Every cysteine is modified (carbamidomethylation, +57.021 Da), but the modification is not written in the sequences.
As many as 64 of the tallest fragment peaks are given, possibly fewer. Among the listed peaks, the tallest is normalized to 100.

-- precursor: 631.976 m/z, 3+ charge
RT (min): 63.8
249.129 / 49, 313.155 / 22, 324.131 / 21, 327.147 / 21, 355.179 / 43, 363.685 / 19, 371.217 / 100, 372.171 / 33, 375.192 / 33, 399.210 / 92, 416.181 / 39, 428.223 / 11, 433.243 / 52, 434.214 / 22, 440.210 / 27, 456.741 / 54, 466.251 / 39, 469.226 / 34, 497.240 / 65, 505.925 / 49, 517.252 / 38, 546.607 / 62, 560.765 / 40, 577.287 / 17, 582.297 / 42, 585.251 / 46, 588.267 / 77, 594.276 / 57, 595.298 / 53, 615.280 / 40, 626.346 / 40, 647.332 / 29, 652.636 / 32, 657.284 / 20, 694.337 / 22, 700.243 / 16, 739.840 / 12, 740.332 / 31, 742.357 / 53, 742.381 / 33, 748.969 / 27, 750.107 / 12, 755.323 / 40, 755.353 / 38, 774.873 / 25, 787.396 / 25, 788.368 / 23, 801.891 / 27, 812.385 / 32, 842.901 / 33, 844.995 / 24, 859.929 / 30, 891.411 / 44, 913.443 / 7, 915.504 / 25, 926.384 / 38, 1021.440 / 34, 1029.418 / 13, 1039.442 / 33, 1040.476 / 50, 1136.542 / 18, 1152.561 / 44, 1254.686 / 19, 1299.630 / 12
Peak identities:
m/z 466.25: y4
m/z 595.30: y5 +E
m/z 742.36: y6 +F
m/z 428.22: y7++ +L
m/z 456.74: y8++ +G
m/z 399.21: b4
m/z 1152.56: b11
m/z 1299.63: b12 +F
m/z 577.29: y5-H2O
m/z 739.84: y13-NH3++
Interpretation: LPGMPWGQDGLFEGHPR, probability 90%
PTMs: none; Calculated mass: 1892.8992 Da; Explained intensity: 17%; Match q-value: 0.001; Protein: Uncharacterized protein (CHLRE_12g537450v5, A0A2K3D591); Species: Chlamydomonas reinhardtii

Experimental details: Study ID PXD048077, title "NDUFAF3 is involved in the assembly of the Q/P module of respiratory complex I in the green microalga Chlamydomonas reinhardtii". Derived from Chlamydomonas reinhardtii. Experimental condition: material: purified mitochondria; extract: immunoprecipitation eluate. The digest was prepared with trypsin. The experiment used Q Exactive as its mass spectrometer.